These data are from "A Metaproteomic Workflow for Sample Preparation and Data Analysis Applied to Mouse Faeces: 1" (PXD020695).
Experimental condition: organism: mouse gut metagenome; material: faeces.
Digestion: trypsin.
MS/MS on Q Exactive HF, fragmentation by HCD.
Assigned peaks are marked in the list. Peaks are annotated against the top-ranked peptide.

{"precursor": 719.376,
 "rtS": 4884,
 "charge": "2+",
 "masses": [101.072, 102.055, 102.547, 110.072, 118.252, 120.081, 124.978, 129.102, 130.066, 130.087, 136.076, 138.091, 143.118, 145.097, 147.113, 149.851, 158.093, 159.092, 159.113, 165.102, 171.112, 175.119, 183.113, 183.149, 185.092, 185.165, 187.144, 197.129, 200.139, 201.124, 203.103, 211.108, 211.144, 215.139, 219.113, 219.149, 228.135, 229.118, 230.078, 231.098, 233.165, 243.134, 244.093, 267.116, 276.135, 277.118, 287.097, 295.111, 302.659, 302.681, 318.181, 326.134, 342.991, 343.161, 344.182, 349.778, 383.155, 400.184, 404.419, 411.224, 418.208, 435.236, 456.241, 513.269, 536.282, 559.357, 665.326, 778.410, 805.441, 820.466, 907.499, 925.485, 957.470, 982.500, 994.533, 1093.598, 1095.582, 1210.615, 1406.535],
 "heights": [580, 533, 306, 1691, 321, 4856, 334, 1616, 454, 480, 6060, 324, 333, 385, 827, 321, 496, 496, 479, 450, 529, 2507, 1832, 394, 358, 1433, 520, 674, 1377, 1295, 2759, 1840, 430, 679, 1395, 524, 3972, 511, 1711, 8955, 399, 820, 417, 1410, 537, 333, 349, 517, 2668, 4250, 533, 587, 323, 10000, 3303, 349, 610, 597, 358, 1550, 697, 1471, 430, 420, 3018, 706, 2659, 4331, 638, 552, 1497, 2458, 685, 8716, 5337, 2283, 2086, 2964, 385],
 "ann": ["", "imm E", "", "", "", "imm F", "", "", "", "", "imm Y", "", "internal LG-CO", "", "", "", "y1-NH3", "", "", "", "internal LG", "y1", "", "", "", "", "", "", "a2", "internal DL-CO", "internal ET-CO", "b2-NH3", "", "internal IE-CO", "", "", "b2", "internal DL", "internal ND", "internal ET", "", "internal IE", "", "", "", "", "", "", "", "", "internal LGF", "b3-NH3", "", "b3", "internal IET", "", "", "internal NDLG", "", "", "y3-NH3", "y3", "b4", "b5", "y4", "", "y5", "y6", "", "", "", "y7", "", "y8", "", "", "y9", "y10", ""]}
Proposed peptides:
#1 INDLGFIETPYR	0.99
Elemental formula: C66H100N16O20
Theoretical neutral mass: 1436.7300 Da
Matched intensity: 66%
Bonds covered: 9 of 11
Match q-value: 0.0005